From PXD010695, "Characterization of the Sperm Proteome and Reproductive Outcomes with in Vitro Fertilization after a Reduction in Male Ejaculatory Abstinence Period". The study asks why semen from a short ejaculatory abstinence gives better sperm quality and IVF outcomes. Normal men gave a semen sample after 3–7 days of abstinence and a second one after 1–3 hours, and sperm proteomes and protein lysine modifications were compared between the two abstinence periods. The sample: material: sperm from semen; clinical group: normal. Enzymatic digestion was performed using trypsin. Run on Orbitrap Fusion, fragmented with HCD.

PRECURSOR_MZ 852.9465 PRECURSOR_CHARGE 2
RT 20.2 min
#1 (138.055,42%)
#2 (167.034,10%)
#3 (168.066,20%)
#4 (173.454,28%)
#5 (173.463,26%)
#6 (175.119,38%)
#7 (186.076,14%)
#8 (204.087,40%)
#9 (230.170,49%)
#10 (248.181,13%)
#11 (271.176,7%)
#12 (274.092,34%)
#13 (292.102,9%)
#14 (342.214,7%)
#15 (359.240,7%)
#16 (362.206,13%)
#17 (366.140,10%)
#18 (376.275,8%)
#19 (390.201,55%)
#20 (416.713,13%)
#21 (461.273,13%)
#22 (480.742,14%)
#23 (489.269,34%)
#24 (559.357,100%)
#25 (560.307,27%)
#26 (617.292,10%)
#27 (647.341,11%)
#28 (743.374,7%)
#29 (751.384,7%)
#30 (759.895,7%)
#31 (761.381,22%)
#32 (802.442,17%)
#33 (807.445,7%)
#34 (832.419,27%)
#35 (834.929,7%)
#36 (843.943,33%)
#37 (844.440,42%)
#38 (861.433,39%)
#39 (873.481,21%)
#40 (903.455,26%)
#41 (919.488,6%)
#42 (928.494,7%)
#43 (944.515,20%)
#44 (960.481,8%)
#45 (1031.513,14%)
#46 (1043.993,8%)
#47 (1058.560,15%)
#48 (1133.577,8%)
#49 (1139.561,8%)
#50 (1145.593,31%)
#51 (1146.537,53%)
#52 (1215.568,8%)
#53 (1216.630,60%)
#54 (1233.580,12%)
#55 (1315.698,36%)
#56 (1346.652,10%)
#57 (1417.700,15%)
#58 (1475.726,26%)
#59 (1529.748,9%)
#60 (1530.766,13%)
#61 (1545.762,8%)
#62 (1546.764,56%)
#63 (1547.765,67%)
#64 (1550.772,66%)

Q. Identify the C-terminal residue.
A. Arginine, written R.

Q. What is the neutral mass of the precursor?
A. The neutral mass is 1703.878 Da, from (m/z − 1.00728) × 2.

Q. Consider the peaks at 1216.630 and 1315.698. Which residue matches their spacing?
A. Between the peaks lies a gap of 99.068, matching valine (V), for which the residue mass is 99.068.

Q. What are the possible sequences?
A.
1. (+229.16)-C(+57.02)VASNAAGADSLAIR [99%]

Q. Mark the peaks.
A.
| m/z | ion |
|---|---|
| 175.119 | y1+ |
| 230.170 | cleaved tag |
| 271.176 | y2-NH3+ |
| 342.214 | y3-NH3+ |
| 359.240 | y3+ |
| 362.206 | a1+ |
| 390.201 | b1+ |
| 461.273 | a2+ |
| 489.269 | b2+ |
| 559.357 | y5+ |
| 560.307 | b3+ |
| 647.341 | b4+ |
| 743.374 | b5-H2O+ |
| 761.381 | b5+ |
| 802.442 | y8+ |
| 832.419 | b6+ |
| 843.943 | parent-H2O++ |
| 844.440 | parent-NH3++ |
| 873.481 | y9+ |
| 903.455 | b7+ |
| 944.515 | y10+ |
| 960.481 | b8+ |
| 1031.513 | b9+ |
| 1058.560 | y11+ |
| 1145.593 | y12+ |
| 1146.537 | b10+ |
| 1215.568 | b11-H2O+ |
| 1216.630 | y13+ |
| 1233.580 | b11+ |
| 1315.698 | y14+ |
| 1346.652 | b12+ |
| 1417.700 | b13+ |
| 1530.766 | b14+ |

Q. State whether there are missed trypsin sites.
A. It has none.

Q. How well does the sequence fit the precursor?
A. Error -2.5 ppm vs. calculated m/z 852.9487.